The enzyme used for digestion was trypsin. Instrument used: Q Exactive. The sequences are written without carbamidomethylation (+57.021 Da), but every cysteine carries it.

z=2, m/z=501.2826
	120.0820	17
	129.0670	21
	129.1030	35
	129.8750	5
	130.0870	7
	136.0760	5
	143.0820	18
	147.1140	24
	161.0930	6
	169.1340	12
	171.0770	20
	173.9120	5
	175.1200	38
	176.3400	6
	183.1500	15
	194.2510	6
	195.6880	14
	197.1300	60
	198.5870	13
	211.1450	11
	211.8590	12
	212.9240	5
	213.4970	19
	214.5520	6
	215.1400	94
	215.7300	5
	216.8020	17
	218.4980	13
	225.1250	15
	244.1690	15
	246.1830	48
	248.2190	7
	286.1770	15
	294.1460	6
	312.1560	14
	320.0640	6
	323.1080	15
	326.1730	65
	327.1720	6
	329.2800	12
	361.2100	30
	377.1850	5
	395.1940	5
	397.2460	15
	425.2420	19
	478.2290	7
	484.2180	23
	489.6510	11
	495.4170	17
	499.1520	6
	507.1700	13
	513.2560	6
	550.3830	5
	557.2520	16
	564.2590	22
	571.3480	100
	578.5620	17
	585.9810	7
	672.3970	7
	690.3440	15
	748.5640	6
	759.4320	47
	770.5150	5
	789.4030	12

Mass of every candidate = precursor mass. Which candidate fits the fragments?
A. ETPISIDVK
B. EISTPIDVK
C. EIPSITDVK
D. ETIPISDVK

Chosen: B (EISTPIDVK). A count of matched b and y ions gives 3 for A, 7 for B, 4 for C and 3 for D.

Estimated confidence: firm
Assignments:
y1-H2O	129.10
y1-NH3	130.09
y1	147.11
a2	215.14
b2-H2O	225.13
y2	246.18
y5 2+	286.18
b3-H2O	312.16
internal PID	326.17
y3	361.21
internal PIDV	425.24
y5	571.35
y6	672.40
y7	759.43